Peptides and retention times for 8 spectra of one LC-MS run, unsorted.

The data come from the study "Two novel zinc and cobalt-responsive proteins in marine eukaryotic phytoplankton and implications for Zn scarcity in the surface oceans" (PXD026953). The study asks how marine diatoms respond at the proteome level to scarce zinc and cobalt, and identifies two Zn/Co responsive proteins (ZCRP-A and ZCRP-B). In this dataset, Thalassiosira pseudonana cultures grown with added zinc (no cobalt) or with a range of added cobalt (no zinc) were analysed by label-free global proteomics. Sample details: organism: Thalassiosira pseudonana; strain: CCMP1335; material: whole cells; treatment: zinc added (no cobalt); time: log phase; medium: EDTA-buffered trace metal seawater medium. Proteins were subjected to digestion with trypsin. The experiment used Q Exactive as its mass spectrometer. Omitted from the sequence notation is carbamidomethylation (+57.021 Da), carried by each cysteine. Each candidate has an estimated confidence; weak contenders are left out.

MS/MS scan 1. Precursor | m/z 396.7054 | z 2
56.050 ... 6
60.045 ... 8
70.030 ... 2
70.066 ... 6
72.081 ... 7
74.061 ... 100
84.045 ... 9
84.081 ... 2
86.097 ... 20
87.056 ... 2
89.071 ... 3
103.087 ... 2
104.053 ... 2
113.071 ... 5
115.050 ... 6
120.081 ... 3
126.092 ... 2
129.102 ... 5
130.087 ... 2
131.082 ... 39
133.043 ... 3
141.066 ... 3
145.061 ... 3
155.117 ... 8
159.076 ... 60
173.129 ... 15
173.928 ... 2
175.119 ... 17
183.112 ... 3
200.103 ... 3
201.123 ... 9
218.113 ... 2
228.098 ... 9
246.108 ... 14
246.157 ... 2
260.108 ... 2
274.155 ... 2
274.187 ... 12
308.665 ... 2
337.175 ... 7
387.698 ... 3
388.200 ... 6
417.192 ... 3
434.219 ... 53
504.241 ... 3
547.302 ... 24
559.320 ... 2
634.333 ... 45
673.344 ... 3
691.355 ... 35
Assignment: TGSLCVR
Confidence: firm
Runners-up: none close
Fragment ions:
ion	m/z
a1	74.061
b2	159.076
y3	434.219
y5	634.333
a2	131.082
y6	691.355
y4	547.302
immonium L/I	86.097
y1	175.119
SL-CO internal	173.129
b3	246.108
y2	274.187
b3-H2O	228.098
SL internal	201.123
immonium S	60.045
y6-H2O²⁺	337.175
immonium V	72.081
b2-H2O	141.066
y3-NH3	417.192
immonium C(cam)	133.043
GS internal	145.061
SL-H2O internal	183.112
y6-H2O	673.344
prec-H2O²⁺	387.698
y4²⁺	274.155
y5-H2O²⁺	308.665
a3	218.113
CV internal	260.108
Elution time: 37.4 minutes

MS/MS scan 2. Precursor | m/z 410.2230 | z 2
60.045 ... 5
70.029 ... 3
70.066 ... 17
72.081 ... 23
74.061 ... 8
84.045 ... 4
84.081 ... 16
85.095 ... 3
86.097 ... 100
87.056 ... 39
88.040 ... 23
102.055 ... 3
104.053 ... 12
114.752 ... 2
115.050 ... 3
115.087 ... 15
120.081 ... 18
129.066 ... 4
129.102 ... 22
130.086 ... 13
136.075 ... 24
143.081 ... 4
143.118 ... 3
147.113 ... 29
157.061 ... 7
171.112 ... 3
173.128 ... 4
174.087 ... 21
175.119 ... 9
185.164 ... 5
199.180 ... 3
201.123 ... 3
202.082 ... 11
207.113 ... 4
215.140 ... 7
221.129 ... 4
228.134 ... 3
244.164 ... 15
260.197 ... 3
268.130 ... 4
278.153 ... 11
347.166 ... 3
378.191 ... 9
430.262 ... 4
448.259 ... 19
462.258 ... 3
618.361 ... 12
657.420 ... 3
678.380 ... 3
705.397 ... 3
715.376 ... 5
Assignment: NSGLGLMK
Confidence: good
Runners-up: none close
Fragment ions:
ion	m/z
immonium L/I	86.097
a1	87.056
y1	147.113
y1-H2O	129.102
a2	174.087
y4	448.259
immonium K-NH3	84.081
y1-NH3	130.086
y6	618.361
immonium M	104.053
b2	202.082
y2	278.153
immonium S	60.045
y7	705.397
GL-CO internal	143.118
GL internal	171.112
GLG internal	228.134
Elution time: 73.1 minutes

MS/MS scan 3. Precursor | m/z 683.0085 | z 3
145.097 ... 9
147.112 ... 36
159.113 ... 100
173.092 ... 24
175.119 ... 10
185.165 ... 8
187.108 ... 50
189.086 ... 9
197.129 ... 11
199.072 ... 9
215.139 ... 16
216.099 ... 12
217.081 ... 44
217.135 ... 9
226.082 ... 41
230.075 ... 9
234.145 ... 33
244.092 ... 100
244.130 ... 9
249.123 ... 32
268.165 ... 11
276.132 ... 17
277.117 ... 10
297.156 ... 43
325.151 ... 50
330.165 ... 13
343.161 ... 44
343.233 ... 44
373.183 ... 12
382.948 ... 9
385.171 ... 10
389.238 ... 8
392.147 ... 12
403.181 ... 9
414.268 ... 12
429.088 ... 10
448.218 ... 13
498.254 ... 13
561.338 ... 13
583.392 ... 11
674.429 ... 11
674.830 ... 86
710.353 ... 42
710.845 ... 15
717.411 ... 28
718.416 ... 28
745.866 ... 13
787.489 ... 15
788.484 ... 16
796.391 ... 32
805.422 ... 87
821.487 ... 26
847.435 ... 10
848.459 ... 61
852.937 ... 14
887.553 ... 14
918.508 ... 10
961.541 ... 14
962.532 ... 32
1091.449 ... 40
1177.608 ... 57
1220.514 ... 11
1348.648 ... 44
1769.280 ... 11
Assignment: ENVLTAAPFQEHTDFLSK
Confidence: firm
Runners-up: none close
Fragment ions:
ion	m/z
b2	244.092
y11²⁺	674.830
b3-H2O	325.151
b3	343.161
y11	1348.648
y12²⁺	710.353
b2-H2O	226.082
y1	147.112
y2	234.145
y14²⁺	796.391
b13-H2O²⁺	710.845
y15²⁺	852.937
y13²⁺	745.866
a2	216.099
y7	847.435
TAA internal	244.130
Elution time: 157.4 minutes

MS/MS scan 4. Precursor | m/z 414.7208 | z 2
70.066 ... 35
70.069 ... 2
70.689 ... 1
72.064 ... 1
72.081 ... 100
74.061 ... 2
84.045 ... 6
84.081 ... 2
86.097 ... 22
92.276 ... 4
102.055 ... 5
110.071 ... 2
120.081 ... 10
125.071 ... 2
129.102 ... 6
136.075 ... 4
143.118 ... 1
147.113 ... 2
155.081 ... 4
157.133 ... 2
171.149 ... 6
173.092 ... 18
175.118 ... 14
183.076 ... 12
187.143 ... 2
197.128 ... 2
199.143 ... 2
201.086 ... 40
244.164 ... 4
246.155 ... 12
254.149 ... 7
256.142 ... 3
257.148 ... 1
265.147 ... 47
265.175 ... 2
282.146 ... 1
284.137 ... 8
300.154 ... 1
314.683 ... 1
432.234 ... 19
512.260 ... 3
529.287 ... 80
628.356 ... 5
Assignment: EAVPWAR
Confidence: firm
Runners-up: none close
Fragment ions:
ion	m/z
immonium V	72.081
y4	529.287
y4²⁺	265.147
b2	201.086
immonium P	70.066
y3	432.234
a2	173.092
y1	175.118
y2	246.155
b2-H2O	183.076
PW internal	284.137
immonium E-H2O	84.045
y5	628.356
a1	102.055
PW-CO internal	256.142
y4-NH3	512.260
VP internal	197.128
b3	300.154
b3-H2O	282.146
y5²⁺	314.683
Elution time: 82.2 minutes

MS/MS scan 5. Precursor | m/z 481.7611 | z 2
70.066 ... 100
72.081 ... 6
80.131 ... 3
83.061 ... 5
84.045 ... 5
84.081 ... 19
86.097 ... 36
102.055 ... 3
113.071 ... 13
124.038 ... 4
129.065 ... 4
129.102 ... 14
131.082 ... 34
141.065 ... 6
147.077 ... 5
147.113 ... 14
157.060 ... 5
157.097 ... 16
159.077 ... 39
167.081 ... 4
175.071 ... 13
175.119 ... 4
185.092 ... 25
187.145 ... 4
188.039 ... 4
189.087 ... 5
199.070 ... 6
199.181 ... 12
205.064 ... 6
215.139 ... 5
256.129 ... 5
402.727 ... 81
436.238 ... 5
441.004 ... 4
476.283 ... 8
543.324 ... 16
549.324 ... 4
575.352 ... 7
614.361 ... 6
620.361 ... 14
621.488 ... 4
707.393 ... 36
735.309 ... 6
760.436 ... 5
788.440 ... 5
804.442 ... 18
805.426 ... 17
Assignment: ASPSALTTSK
Confidence: firm
Runners-up: none close
Fragment ions:
ion	m/z
immonium P	70.066
y8²⁺	402.727
b2	159.077
immonium L/I	86.097
y7	707.393
a2	131.082
SP internal	185.092
immonium K-NH3	84.081
y8	804.442
SP-CO internal	157.097
y6	620.361
y1-H2O	129.102
y1	147.113
b2-H2O	141.065
LT internal	215.139
b3	256.129
TS internal	189.087
y4	436.238
LT-CO internal	187.145
y5	549.324
SP-H2O internal	167.081
Elution time: 35.1 minutes

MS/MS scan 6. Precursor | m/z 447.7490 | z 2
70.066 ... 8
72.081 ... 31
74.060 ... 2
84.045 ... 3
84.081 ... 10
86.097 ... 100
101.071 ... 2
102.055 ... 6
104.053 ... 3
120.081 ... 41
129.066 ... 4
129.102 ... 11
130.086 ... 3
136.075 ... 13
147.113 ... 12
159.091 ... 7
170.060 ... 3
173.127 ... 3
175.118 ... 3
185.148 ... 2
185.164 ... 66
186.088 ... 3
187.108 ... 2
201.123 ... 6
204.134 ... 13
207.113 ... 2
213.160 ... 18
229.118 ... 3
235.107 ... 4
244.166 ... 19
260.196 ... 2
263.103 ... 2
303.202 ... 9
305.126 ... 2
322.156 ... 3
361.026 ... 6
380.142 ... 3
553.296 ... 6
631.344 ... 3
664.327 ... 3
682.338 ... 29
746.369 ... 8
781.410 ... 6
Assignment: LVESYVGK
Confidence: firm
Runners-up: none close
Fragment ions:
ion	m/z
immonium L/I	86.097
a2	185.164
immonium V	72.081
y6	682.338
b2	213.160
immonium Y	136.075
y2	204.134
y1	147.113
y1-H2O	129.102
immonium K-NH3	84.081
y3	303.202
VE-CO internal	201.123
y7	781.410
y5	553.296
immonium E	102.055
y1-NH3	130.086
ESY internal	380.142
VE internal	229.118
y6-H2O	664.327
immonium E-H2O	84.045
y2-NH3	187.108
Elution time: 57.7 minutes

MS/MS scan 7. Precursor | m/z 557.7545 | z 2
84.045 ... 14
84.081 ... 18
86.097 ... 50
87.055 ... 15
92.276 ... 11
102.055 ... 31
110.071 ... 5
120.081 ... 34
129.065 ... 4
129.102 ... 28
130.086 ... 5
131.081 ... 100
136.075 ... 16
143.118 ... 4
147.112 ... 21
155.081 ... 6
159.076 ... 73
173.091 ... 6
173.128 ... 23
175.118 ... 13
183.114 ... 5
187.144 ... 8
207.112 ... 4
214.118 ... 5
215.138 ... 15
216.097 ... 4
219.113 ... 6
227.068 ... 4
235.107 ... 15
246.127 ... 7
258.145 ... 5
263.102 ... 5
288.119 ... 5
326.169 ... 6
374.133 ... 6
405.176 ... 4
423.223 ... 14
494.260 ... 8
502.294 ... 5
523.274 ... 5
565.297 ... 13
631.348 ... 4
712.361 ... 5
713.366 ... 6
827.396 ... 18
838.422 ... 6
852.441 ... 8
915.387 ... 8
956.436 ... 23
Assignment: SAEDFAAFEK
Confidence: firm
Runners-up: none close
Fragment ions:
ion	m/z
a2	131.081
b2	159.076
immonium F	120.081
immonium E	102.055
y1-H2O	129.102
y8	956.436
y1	147.112
immonium K-NH3	84.081
y7	827.396
DF-CO internal	235.107
y3	423.223
immonium E-H2O	84.045
y5	565.297
y4	494.260
FA internal	219.113
y2-H2O	258.145
y1-NH3	130.086
b3	288.119
DF internal	263.102
y6	712.361
DFAA internal	405.176
Elution time: 96.3 minutes

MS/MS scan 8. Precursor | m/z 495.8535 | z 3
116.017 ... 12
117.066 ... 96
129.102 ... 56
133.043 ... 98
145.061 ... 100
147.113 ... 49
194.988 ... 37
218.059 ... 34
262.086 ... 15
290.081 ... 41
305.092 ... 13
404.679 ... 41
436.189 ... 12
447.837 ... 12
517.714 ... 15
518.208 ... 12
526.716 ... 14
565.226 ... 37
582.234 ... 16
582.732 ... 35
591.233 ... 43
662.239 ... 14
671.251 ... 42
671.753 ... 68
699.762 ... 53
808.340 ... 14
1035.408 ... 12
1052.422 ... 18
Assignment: SGCEEDDKECEK
Confidence: firm
Runners-up: none close
Fragment ions:
ion	m/z
b2	145.061
immonium C(cam)	133.043
a2	117.066
y10²⁺ iso1	671.753
y1-H2O	129.102
y11²⁺	699.762
y1	147.113
y9²⁺	591.233
y10²⁺	671.251
CE internal	290.081
y6²⁺	404.679
y4	565.226
GC internal	218.059
y8	1052.422
y9-H2O²⁺	582.234
y8-H2O²⁺	517.714
CE-CO internal	262.086
y8²⁺	526.716
y10-H2O²⁺	662.239
b3	305.092
y3	436.189
y10³⁺	447.837
Elution time: 12.0 minutes